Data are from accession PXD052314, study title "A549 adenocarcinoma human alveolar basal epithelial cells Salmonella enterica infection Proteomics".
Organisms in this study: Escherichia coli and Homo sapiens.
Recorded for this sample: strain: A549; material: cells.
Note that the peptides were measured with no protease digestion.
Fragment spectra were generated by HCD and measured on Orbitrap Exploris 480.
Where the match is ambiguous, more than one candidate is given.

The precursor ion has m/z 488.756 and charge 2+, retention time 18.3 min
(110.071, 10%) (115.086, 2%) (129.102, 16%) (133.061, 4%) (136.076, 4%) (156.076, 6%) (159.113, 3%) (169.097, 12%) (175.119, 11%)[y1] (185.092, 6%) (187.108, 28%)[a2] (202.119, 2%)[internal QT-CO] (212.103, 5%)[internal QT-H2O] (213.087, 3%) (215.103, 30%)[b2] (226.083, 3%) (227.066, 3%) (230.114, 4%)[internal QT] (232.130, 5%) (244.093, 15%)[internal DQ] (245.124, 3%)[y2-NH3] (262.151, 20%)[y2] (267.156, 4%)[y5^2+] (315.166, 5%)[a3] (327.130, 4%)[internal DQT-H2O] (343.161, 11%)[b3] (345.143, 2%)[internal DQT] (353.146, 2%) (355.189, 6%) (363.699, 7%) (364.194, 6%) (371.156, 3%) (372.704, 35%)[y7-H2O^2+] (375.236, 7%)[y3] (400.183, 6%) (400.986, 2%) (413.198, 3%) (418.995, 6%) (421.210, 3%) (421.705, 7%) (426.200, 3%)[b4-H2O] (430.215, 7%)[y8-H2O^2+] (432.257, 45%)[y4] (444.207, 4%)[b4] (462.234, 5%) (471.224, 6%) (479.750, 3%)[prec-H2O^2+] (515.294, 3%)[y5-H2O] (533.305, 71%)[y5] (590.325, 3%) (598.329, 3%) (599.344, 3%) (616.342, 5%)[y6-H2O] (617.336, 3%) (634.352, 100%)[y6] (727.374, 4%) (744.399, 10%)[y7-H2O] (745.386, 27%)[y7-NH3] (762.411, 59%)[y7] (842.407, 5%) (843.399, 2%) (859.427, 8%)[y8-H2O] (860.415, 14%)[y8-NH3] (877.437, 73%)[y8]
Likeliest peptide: VDQTTGLSR (high)
Modifications: none
Calculated mass: 975.4985 Da
Bond coverage: 8 of 8
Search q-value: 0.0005
Organism: Homo sapiens
Measured neutral mass: 975.497 Da
Residues the ladder does not order: none